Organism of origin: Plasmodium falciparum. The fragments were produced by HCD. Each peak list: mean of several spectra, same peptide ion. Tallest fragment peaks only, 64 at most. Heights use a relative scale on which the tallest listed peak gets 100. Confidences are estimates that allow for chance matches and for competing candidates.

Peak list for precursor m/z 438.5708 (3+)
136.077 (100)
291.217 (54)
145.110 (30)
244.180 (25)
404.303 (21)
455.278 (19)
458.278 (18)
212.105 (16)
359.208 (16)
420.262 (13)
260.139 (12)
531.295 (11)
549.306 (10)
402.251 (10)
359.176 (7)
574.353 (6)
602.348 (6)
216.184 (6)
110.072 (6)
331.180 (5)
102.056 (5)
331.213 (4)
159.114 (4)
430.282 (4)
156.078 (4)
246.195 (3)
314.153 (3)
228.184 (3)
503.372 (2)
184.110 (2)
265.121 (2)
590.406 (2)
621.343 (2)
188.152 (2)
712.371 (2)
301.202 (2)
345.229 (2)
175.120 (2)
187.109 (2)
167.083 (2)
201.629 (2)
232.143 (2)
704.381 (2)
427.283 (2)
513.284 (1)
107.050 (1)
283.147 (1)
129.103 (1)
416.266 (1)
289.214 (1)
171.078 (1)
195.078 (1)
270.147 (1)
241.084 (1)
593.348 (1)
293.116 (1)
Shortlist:
  [+144.1021]-VPNFYEEK[+144.1021] [99%]
Mods: an iTRAQ 4-plex tag on the N-terminus and an iTRAQ 4-plex tag on K8 | Chemical formula: C56[13C]6H92N12[15N]2O17 | Monoisotopic mass: 1312.6907 Da | Matched intensity: 71% | Cleavages seen: 6 of 7
Ions assigned: imm. E at 102.06, imm. Y at 136.08, cleaved tag at 145.11, int. PN-CO at 184.11, y2-H2O++ at 201.63, int. PN at 212.11, a1 at 216.18, b1 at 244.18, int. YE-CO at 265.12, y1 at 291.22, int. YE at 293.12, int. PNF at 359.18, y2-H2O at 402.25, y2 at 420.26, a3 at 427.28, b3 at 455.28, y3-H2O at 531.30, y3 at 549.31, a4 at 574.35, b4 at 602.35, y4 at 712.37